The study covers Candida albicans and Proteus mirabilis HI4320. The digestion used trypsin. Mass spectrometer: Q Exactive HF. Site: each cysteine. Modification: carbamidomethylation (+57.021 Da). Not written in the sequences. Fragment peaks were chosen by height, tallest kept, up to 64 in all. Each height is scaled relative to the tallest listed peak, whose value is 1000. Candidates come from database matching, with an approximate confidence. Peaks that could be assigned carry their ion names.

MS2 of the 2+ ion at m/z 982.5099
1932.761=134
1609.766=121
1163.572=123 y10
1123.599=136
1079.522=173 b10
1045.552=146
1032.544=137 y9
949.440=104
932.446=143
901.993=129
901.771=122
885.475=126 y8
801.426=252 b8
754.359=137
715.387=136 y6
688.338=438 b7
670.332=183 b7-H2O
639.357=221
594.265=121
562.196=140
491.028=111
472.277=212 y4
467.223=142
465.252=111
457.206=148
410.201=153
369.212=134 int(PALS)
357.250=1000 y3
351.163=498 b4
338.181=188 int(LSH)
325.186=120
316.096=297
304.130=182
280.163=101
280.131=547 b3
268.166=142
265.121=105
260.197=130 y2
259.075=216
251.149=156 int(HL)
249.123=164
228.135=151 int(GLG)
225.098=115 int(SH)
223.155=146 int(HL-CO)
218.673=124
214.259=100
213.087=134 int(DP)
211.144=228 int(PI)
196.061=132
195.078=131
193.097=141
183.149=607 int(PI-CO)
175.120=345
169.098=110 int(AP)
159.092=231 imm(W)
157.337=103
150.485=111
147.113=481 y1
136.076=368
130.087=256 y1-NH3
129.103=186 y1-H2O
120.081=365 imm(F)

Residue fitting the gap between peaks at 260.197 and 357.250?
The gap equals 97.053 and corresponds to proline (P), which has a residue mass of 97.053.

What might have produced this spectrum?
[Gln->pyro-Glu]-QAPALSHLMFGLGWDPIK
Est. probability: 99%

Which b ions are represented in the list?
b3, b4, b7, b8 and b10.